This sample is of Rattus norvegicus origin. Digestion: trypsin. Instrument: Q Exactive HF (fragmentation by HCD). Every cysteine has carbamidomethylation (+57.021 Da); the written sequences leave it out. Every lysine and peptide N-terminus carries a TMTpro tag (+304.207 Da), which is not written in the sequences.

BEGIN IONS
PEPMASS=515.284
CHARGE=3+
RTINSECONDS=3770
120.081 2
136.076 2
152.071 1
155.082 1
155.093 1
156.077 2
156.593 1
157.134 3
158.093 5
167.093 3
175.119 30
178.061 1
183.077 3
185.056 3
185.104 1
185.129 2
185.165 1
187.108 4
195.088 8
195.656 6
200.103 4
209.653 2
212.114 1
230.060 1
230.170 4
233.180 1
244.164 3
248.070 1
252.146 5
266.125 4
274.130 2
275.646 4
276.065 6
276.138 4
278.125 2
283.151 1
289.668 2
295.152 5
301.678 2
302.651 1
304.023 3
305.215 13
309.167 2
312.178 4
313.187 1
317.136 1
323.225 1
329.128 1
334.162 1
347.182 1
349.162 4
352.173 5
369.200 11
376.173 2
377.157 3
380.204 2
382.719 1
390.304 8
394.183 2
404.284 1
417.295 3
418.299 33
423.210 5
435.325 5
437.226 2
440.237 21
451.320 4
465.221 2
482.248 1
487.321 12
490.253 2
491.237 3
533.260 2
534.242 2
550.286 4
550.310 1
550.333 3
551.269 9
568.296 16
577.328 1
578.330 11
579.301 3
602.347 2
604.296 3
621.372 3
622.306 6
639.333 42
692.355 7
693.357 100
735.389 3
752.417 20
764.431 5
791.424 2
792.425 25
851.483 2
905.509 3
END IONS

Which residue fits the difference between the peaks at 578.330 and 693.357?
For a gap of 115.027, the match is aspartate (D), with residue mass 115.027.

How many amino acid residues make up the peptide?
Residues: 11.

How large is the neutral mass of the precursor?
1542.830 Da, the result of (m/z minus 1.00728) times 3.

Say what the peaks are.
mz,ion
156.593,y2++
157.134,internal LA-CO
158.093,y1-NH3
167.093,internal GH-CO
175.119,y1
185.104,y3++
185.129,internal LA
195.088,internal GH
200.103,internal AQ
248.070,internal CD-CO
266.125,internal AGH
276.065,internal CD
276.138,y5-NH3++
295.152,y2-NH3
305.215,tag ion
312.178,y2
313.187,internal LAQ
352.173,y3-NH3
369.200,y3
390.304,a1
394.183,internal QAGH
418.299,b1
423.210,y4-NH3
440.237,y4
550.333,a2
551.269,y5-NH3
568.296,y5
578.330,b2
622.306,y6-NH3
639.333,y6
693.357,b3
735.389,y7-NH3
752.417,y7
764.431,a4
792.425,b4
851.483,y8
905.509,b5

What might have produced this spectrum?
LCDVLAQAGHR
How sure: high, 99%
Alternative assignments: none in contention

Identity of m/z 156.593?
m/z 156.593: y2++, the last 2 residues (HR), charge 2+.

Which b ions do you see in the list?
b1, b2, b3, b4 and b5.

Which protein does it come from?
Sulfite oxidase, mitochondrial (Suox, Q07116), residues 299 to 309.